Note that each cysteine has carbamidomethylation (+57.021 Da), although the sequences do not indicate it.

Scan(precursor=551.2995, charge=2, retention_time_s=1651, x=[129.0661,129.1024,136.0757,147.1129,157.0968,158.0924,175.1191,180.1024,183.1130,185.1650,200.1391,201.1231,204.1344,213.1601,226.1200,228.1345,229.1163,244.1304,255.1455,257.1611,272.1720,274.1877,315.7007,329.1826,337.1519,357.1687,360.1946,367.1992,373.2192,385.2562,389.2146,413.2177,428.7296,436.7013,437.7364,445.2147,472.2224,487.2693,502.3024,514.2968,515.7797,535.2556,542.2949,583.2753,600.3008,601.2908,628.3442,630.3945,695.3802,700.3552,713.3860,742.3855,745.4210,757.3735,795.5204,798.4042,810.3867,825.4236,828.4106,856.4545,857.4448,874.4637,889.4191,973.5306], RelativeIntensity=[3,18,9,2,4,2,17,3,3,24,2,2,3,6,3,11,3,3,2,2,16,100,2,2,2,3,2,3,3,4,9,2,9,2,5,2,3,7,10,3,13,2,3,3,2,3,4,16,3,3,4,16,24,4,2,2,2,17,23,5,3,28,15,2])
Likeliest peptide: AGVEDKIDVR, 0.99
Molecular formula: C46H80N14O17; Bonds covered: 9 of 9; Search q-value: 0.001; From protein: Catechol-O-methyltransferase domain containing 1 (comtd1, A0A8C4GUG2); Position in protein: 133-142; Precursor neutral mass: 1100.584 Da
Fragment assignments: 274.1877 (y2+) | 874.4637 (y7+) | 745.4210 (y6+) | 828.4106 (b8+) | 129.1024 (int(GV-CO)) | 175.1191 (y1+) | 630.3945 (y5+) | 515.7797 (y9++) | 228.1345 (b3+) | 502.3024 (y4+) | 428.7296 (y7-H2O++) | 389.2146 (y3+) | 487.2693 (y8++) | 856.4545 (y7-H2O+) | 437.7364 (y7++) | 713.3860 (b7+) | 157.0968 (int(GV)) | 244.1304 (int(DK)) | 129.0661 (b2+) | 542.2949 (precursor-H2O++) | 857.4448 (y7-NH3+) | 229.1163 (int(VE)) | 583.2753 (b6-NH3+) | 257.1611 (y2-NH3+) | 600.3008 (b6+) | 201.1231 (int(VE-CO)) | 973.5306 (y8+) | 158.0924 (y1-NH3+) | 315.7007 (y5++) | 200.1391 (a3+)

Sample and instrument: The sample was taken from Dicentrarchus labrax. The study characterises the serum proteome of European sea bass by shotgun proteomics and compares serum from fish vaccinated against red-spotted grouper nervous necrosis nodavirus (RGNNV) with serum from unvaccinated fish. Recorded for this sample: material: blood serum. The peptides come from proteins digested with trypsin. MS/MS acquired on Orbitrap Exploris 480.